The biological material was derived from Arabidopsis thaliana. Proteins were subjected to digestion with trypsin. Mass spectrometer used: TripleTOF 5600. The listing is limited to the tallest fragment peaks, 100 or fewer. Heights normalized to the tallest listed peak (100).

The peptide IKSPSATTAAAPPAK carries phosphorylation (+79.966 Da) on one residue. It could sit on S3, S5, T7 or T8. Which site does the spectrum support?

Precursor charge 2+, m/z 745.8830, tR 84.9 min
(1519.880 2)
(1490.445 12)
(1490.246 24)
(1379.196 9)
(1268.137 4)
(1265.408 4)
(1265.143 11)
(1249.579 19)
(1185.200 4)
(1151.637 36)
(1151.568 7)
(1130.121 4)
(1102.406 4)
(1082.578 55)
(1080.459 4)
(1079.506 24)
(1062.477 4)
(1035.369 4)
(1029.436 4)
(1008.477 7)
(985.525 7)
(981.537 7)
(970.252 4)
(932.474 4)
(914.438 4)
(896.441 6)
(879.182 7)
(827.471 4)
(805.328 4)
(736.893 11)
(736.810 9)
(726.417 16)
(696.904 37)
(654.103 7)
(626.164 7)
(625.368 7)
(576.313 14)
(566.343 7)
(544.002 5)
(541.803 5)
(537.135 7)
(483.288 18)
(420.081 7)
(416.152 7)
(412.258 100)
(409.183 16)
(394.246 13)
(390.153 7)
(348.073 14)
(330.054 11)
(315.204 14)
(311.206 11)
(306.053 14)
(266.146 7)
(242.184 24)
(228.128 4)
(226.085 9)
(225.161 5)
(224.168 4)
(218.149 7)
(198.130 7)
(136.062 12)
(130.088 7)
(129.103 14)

The ion evidence from b3 at 409.183, y11 at 985.525 and y12 at 1082.578 matches a modified S3 and not a modification on S5. S3 fits b3 at 409.183, y11 at 985.525 and y12 at 1082.578; the alternative, T7, fails to. Take b3 at 409.183, y8 at 726.417 and y12 at 1082.578: this evidence fits S3 and not T8. The answer is S3, corresponding to IKS[+79.9663]PSATTAAAPPAK.

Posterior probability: 99%
Peak identities: {"218.149": "y2", "315.204": "y3", "412.258": "y4", "483.288": "y5", "625.368": "y7", "726.417": "y8", "827.471": "y9", "985.525": "y11", "1082.578": "y12", "541.803": "y12++", "1249.579": "y13", "242.184": "b2", "409.183": "b3", "1008.477": "b10", "1079.506": "b11", "129.103": "y1-H2O", "130.088": "y1-NH3", "394.246": "y4-H2O", "576.313": "y13-H3PO4++", "225.161": "b2-NH3", "311.206": "b3-H3PO4", "981.537": "b11-H3PO4", "1062.477": "b11-NH3", "696.904": "precursor-H3PO4++", "736.893": "precursor-H2O++"}